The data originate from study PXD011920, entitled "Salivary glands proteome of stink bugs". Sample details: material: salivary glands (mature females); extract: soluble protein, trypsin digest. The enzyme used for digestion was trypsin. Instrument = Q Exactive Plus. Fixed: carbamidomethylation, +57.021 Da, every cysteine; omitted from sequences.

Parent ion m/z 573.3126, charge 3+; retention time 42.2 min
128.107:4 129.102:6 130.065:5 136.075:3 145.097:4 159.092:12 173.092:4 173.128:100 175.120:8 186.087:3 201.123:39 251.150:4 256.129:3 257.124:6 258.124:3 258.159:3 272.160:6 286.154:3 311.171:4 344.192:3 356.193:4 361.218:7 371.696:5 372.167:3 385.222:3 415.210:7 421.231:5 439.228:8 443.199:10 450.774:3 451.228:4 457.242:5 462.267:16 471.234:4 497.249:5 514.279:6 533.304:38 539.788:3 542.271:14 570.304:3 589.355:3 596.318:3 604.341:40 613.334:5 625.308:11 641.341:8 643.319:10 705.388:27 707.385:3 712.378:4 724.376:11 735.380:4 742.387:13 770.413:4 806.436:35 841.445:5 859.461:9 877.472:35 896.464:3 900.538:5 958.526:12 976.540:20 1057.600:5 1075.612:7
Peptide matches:
  TVAGGAWVVATTAATSVR (prob. 0.99)
Formula: C75H124N22O24 | Theoretical neutral mass: 1716.9159 Da | Mass error: +0.1 ppm | Bond coverage: 13 of 17
Annotated peaks: 175.120: y1, 361.218: y3, 462.267: y4, 533.304: y5, 604.341: y6, 705.388: y7, 806.436: y8, 877.472: y9, 976.540: y10, 1075.612: y11, 201.123: b2, 272.160: b3, 457.242: b6, 643.319: b7, 742.387: b8, 344.192: y3-NH3, 859.461: y9-H2O, 958.526: y10-H2O, 1057.600: y11-H2O, 311.171: b4-H2O, 439.228: b6-H2O, 625.308: b7-H2O, 724.376: b8-H2O, 173.128: a2, 145.097: int AT-CO, 173.092: int AT, 186.087: int AGG, 257.124: int AGGA, 258.124: int AW, 258.159: int WV-CO, 286.154: int WV, 372.167: int GGAW, 385.222: int WVV, 159.092: immonium W